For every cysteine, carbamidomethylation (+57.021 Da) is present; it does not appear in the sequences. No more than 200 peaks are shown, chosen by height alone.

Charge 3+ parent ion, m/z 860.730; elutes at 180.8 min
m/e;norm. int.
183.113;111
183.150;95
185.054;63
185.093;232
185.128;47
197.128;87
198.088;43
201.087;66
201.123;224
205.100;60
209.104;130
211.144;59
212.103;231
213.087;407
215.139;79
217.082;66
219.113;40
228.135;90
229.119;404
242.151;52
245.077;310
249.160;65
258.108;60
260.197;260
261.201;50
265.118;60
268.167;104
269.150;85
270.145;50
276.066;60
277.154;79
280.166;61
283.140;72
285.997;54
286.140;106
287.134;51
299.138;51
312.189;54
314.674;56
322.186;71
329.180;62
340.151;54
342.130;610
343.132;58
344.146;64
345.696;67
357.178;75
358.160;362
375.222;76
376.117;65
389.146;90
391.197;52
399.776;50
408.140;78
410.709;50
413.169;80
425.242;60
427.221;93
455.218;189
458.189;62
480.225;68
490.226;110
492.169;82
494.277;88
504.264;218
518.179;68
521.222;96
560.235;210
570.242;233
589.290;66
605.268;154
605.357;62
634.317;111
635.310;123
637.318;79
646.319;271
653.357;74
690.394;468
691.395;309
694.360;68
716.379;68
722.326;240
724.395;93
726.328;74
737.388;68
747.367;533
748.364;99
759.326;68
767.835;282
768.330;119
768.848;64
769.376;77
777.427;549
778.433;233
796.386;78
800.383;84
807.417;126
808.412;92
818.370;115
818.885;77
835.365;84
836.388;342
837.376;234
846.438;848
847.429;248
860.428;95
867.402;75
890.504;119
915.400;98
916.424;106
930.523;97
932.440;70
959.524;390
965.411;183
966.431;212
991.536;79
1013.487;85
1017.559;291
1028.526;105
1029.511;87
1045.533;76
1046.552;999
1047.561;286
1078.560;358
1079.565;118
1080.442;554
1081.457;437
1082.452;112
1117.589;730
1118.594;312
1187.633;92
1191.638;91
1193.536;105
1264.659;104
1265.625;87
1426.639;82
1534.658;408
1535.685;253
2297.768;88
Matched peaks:
ion	m/z
a2	201.123
b2	229.119
y2	260.197
y2 isotope	261.201
b3-H2O	340.151
int. PDE	342.130
int. PDE isotope	343.132
b3	358.160
y3	375.222
int. MED	376.117
int. YLN	391.197
int. DEY	408.140
y4	504.264
b4	521.222
int. PDEID	570.242
b5	634.317
y5	635.310
y6	722.326
y13-NH3++	759.326
y13++	767.835
y13++ isotope	768.330
b7-NH3	818.370
y7	836.388
b8-NH3	915.400
y16++	916.424
b8	932.440
y8	965.411
b9	1045.533
y9	1080.442
y10	1193.536
y13	1534.658
Best match: LDEYLNSPLPDEIDENSMEDIK via the M+1 peak [probable, 90%]
PTMs: none
Formula: C110H171N25O44S
Calculated mass: 2578.1632 Da
Intensity explained: 27%
Backbone bonds with an ion: 16 of 21
Protein match: Chloride intracellular channel protein 4 (CLIC4, Q9Y696)
Measured neutral mass: 2579.168 Da (M+1 peak)
Likely co-fragmented peptide: LDDNFASIVTGVEEGR, charge 2, m/z 861.43; its peaks: b3 344.146, b4 458.189, y4 490.226, y5 589.290, y6 646.319, y7 747.367, y8 846.438, y10 1046.552, y11 1117.589, y12 1264.659

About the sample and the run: This one is from Homo sapiens. The sample: material: colon mucosa biopsy (sigmoid); clinical group: ulcerative colitis (non-inflamed tissue); method: nanoLC C18, Q Exactive Plus, positive DDA, label-free. The protease used was trypsin. Fragmented using HCD.